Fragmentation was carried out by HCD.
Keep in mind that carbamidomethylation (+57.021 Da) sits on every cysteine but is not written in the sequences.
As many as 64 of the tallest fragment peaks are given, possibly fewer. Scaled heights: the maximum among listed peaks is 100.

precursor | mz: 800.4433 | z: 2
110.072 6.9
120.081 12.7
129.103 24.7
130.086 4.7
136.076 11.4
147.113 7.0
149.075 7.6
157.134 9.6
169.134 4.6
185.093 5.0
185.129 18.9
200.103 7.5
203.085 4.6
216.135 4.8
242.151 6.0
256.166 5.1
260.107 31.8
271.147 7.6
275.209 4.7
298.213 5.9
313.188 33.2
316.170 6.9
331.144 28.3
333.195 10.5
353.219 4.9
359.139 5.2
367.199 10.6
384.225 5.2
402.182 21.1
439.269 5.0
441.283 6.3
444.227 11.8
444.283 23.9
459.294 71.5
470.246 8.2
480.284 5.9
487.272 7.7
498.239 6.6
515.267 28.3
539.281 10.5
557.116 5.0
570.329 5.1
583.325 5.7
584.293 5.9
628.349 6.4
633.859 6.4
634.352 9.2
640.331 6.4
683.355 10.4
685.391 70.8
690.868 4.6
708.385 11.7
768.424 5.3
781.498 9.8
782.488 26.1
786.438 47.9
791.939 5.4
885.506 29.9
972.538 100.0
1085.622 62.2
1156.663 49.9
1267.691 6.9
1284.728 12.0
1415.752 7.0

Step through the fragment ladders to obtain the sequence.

Taking the precursor at m/z 800.4433 with its charge of 2+, we get a neutral mass of 1598.872 Da.

The y-ion series, read from the C-terminus, with a start of 19.018 (water plus a proton):
y1 147.113: +128.095 = K
y2 275.209: +128.096 = K
y4 459.294: +184.085 = a gap (could be P + S, in either order)
y6 685.391: +226.097 = a gap (could be E + P, in either order)
y7 786.438: +101.047 = T
y8 885.506: +99.068 = V
y9 972.538: +87.032 = S
y10 1085.622: +113.084 = L/I
y11 1156.663: +71.041 = A
y12 1284.728: +128.065 = Q
y13 1415.752: +131.024 = M
Step from the last y ion to MH+: 184.13 = a gap (could be A + L/I, in either order)

b series from the N-terminal end, starting value H+ (1.007):
b2 185.129: +184.122 = a gap (could be A + L/I, in either order)
b3 316.170: +131.041 = M
b4 444.227: +128.057 = Q
b5 515.267: +71.040 = A
b6 628.349: +113.082 = L/I

So far the sequence reads <gap 184.122>MQALSVT<gap 226.097><gap 184.085>KK, with masses in place of the unread parts. I and L are not distinguished.

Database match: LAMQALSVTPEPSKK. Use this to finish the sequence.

The gap of 184.122 is LA, calculated 184.121.
The gap of 226.097 is PE, calculated 226.095.
The gap of 184.085 is PS, calculated 184.085.
The peptide's calculated mass is 1598.870 Da.

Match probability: 0.99
Fragment ions: {"972.538": "y9+", "459.294": "y4+", "685.391": "y6+", "1085.622": "y10+", "1156.663": "y11+", "786.438": "y7+", "313.188": "internal QAL", "260.107": "internal MQ", "885.506": "y8+", "331.144": "internal AMQ", "515.267": "b5+", "129.103": "y1-H2O+", "402.182": "internal AMQA", "185.129": "b2+", "1284.728": "y12+", "444.227": "b4+", "708.385": "y13++", "539.281": "internal PEPSK", "157.134": "a2+", "634.352": "y12-NH3++", "487.272": "a5+", "200.103": "internal QA", "1415.752": "y13+", "147.113": "y1+", "1267.691": "y12-NH3+", "316.170": "b3+", "498.239": "b5-NH3+", "628.349": "b6+", "633.859": "y12-H2O++", "441.283": "y4-H2O+", "791.939": "prec-NH3++", "768.424": "y7-H2O+", "570.329": "y5-H2O+", "185.093": "internal PS", "216.135": "internal SK", "275.209": "y2+", "130.086": "y1-NH3+", "203.085": "internal AM"}